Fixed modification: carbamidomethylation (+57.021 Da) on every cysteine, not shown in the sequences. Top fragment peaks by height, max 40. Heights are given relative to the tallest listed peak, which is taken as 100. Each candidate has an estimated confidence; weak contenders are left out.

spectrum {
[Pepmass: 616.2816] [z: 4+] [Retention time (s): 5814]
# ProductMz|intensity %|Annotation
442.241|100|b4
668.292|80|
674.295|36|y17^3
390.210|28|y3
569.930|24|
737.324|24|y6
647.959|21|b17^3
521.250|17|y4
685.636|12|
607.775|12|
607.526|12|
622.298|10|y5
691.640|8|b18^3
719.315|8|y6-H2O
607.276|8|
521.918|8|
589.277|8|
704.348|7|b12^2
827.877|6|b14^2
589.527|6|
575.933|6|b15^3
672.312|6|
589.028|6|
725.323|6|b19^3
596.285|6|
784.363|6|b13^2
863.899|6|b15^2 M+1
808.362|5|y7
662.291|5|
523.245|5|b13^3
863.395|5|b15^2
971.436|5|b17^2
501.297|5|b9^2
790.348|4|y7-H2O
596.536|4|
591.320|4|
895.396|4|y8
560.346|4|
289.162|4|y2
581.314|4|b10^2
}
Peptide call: RIGDPHLVICMDCSADTMTNR (confidence 0.99)
Calculated mass: 2461.0971 Da | Share of listed intensity explained: 61% | Cleavages seen: 11 of 20 | Residues whose order the peaks leave open: R1-D4, P5-I9, M11-D12, N20-R21

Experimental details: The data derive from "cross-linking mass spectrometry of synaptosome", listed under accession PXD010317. Sampled organism(s): Mus musculus. Experimental condition: run type: fraction series; strain: C57BL/6; material: hippocampus; extract: synaptosome fraction; treatment: DSSO cross-linking; fraction: SCX fraction 19. The proteins underwent trypsin digestion. Peptides were fragmented with CID and the spectra were recorded on LTQ Orbitrap Elite.